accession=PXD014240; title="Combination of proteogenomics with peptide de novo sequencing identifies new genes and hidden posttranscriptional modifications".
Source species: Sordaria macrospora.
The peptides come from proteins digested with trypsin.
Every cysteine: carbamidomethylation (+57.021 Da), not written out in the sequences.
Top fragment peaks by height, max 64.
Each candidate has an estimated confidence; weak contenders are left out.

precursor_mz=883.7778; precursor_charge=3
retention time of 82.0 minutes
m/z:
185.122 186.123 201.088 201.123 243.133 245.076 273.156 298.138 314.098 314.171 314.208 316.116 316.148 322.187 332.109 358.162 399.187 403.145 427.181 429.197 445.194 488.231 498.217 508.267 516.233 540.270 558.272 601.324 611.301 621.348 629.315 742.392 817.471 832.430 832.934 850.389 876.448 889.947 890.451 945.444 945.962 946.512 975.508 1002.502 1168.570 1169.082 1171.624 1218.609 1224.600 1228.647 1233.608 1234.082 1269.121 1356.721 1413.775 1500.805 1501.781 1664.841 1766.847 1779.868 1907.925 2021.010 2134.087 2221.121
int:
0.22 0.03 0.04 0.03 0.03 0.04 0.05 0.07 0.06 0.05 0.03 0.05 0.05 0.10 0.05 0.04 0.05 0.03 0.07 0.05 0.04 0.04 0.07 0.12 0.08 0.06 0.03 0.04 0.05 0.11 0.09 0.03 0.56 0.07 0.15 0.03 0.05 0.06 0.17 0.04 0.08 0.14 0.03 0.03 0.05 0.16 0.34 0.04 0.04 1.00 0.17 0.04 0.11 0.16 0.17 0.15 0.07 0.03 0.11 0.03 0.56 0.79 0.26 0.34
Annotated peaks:
* 322.187 = y2
* 508.267 = y3
* 621.348 = y4
* 817.471 = y6
* 946.512 = y7
* 1171.624 = y9
* 1228.647 = y10
* 1356.721 = y11
* 1413.775 = y12
* 1500.805 = y13
* 832.430 = y14^2
* 889.947 = y15^2
* 1907.925 = y16
* 2021.010 = y17
* 2134.087 = y18
* 2221.121 = y19
* 1168.570 = y20^2
* 314.171 = b3
* 429.197 = b4
* 516.233 = b5
* 629.315 = b6
* 742.392 = b7
* 945.962 = y16-NH3^2
* 1002.502 = y17-NH3^2
* 1224.600 = y21-NH3^2
* 498.217 = b5-H2O
* 611.301 = b6-H2O
* 488.231 = a5
* 186.123 = internal-GK
* 201.088 = internal-AE
* 201.123 = internal-SL
* 243.133 = internal-LE
* 245.076 = internal-ED
* 273.156 = internal-SGK
* 298.138 = internal-DSL-H2O
* 314.098 = internal-EDS-H2O
* 314.208 = internal-SLL
* 316.148 = internal-DSL
* 332.109 = internal-EDS
* 358.162 = internal-LED
* 403.145 = internal-AEDS
* 445.194 = internal-EDSL
Potential peptides:
1. LAEDSLLEDYSGKGPQEPVLWFR | 0.99
PTMs: none | Formula: C121H181N29O38 | Intensity explained: 78% | From protein: Ubiquitin carboxyl-terminal hydrolase (SMACR_00977, A0A8S8ZP99) | Residues whose order the peaks leave open: L1-E3, P15-Q16, P18-V19, F22-R23